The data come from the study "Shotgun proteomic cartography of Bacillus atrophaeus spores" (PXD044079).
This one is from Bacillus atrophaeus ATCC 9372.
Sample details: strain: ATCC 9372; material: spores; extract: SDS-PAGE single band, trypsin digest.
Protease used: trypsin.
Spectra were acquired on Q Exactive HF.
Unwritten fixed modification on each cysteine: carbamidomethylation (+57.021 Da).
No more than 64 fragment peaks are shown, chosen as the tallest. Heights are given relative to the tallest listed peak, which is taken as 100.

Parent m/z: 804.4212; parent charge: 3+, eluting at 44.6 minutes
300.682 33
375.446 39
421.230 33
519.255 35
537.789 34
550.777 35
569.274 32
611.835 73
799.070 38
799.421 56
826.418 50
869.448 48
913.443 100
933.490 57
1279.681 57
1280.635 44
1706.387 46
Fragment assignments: y4 at 569.274; y6 +KE at 826.418; y7 +S at 913.443; y10²⁺ +PLV at 611.835; y11 +G at 1279.681
Match: [Gln->pyro-Glu]-QGAGLHKDTQIGPLVSKEQHER
Reliability: 60%
Observed mass: 2410.242 Da